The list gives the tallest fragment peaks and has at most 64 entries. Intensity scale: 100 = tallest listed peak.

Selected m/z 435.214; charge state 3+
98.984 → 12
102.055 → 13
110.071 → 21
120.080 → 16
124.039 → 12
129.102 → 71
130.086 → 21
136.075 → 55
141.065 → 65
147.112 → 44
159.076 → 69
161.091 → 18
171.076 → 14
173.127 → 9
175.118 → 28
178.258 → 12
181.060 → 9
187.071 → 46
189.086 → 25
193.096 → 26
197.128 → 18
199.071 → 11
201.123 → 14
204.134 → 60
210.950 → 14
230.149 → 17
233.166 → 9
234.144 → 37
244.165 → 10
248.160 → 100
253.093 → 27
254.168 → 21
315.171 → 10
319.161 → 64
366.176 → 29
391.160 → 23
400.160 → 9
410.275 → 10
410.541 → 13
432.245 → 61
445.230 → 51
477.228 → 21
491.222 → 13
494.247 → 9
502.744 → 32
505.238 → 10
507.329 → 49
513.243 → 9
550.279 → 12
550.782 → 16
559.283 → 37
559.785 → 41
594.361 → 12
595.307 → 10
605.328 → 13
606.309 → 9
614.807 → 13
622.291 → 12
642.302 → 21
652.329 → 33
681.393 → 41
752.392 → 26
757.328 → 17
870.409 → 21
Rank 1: GEIDHFKNDTK, probability 0.99
PTMs: none
Monoisotopic mass: 1302.6204 Da
Share of listed intensity explained: 44%
Backbone bonds with an ion: 8 of 10
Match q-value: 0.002
Precursor neutral mass: 1302.620 Da
Order taken from the database: G1-E2, N8-D9
Assigned peaks:
y1: 147.11
y2: 248.16
y4: 477.23
y5: 605.33
y6: 752.39
y7(2+): 445.23
y8(2+): 502.74
y9(2+): 559.28
b2: 187.07
y1-H2O: 129.10
y1-NH3: 130.09
y2-H2O: 230.15
y9-H2O(2+): 550.28
y10-H2O(2+): 614.81
a2: 159.08
internal IDH: 366.18
internal DHF: 400.16
internal FKND: 505.24
internal IDHF: 513.24
imm(E): 102.06
imm(H): 110.07
imm(F): 120.08
y9-H2O(2+) 13C: 550.78
y9(2+) 13C: 559.79

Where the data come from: Sample details: organism: Saccharomyces cerevisiae. Enzyme used for proteolysis: trypsin. Note that fragmentation was by HCD.